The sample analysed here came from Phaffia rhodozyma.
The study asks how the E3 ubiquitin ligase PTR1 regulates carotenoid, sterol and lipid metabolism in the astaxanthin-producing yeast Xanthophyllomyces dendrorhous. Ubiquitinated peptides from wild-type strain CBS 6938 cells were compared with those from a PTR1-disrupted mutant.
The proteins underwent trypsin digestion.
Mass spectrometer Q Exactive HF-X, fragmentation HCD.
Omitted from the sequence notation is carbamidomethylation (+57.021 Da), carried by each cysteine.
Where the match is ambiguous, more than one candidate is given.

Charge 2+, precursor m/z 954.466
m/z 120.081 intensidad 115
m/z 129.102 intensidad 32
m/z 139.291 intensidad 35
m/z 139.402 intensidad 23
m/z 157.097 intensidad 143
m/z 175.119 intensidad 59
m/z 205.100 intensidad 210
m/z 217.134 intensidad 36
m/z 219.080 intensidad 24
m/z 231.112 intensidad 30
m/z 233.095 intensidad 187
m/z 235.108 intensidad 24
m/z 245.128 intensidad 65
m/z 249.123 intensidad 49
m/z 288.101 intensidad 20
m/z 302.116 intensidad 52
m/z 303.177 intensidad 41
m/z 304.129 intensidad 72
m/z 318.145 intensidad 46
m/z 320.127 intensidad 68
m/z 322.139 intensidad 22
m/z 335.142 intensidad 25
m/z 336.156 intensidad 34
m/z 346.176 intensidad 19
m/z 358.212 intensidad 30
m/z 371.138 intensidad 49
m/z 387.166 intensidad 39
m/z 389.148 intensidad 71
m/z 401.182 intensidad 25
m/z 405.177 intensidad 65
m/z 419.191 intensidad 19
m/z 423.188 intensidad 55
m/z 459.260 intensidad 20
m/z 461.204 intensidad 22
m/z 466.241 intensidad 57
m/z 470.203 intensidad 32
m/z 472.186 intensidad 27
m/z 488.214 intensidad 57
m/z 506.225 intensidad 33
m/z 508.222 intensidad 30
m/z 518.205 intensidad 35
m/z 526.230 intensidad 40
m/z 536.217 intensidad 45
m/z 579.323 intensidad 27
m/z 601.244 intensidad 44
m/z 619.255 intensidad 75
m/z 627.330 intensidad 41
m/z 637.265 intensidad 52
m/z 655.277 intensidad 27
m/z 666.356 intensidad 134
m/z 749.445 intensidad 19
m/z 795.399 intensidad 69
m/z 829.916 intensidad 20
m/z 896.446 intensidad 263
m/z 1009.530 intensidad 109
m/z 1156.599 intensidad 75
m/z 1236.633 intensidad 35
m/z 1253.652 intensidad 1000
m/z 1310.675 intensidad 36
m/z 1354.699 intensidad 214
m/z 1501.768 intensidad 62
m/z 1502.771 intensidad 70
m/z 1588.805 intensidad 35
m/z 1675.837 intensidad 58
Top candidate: TMSSFTPFITESLYQR
Confidence in the match: secure, 99%
Molecular formula: C86H130N20O27S | Calculated mass: 1906.9135 Da | Matched intensity: 80% | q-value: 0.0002 | Organism: Phaffia rhodozyma | Order taken from the database: T1-M2
Assignments:
175.119 → y1+
303.177 → y2+
466.241 → y3+
579.323 → y4+
666.356 → y5+
795.399 → y6+
896.446 → y7+
1009.530 → y8+
1156.599 → y9+
1253.652 → y10+
627.330 → y10++
1354.699 → y11+
1501.768 → y12+
1588.805 → y13+
1675.837 → y14+
233.095 → b2+
320.127 → b3+
655.277 → b6+
1236.633 → y10-NH3+
302.116 → b3-H2O+
389.148 → b4-H2O+
536.217 → b5-H2O+
637.265 → b6-H2O+
205.100 → a2+
217.134 → int(PF-CO)
219.080 → int(MS)
231.112 → int(FT-H2O)
235.108 → int(SF)
245.128 → int(PF)
249.123 → int(FT)
304.129 → int(SSF-H2O)
318.145 → int(SFT-H2O)
322.139 → int(SSF)
336.156 → int(SFT)
346.176 → int(FTP)
358.212 → int(PFI)
423.188 → int(SSFT)
459.260 → int(TPFI)
120.081 → immonium F
1502.771 → y12+ iso1